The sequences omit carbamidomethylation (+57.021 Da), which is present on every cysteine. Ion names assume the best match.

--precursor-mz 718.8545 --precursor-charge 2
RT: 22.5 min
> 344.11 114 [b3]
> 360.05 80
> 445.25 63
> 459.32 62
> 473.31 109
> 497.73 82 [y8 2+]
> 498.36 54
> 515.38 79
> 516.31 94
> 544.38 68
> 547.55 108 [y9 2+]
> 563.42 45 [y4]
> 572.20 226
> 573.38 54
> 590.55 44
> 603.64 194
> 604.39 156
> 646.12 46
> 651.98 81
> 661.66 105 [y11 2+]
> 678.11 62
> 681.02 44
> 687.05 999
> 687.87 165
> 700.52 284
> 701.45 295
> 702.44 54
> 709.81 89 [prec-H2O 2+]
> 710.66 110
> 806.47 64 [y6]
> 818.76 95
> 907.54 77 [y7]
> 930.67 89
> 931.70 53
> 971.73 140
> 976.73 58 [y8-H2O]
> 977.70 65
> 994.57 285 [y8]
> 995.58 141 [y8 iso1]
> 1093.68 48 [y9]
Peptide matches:
1. DDLVSTNEKIM(ox)R | 0.99
Chemical formula: C58H101N17O23S | Calculated monoisotopic mass: 1435.6977 Da | Precursor mass error: -2.3 ppm | Matched intensity: 24% | Bonds covered: 6 of 11 | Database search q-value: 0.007 | Neutral mass: 1435.694 Da

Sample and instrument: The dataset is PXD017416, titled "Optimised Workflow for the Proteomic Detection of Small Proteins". organism=Bacillus subtilis subsp. subtilis str. 168. Conditions of this sample: strain: 168 trp+; material: cells (intracellular proteins); extract: Arg-C digest; method: LTQ Orbitrap Elite, CID. The spectra were recorded with CID fragmentation. Fragment masses are of low resolution, good to about 0.5 m/z.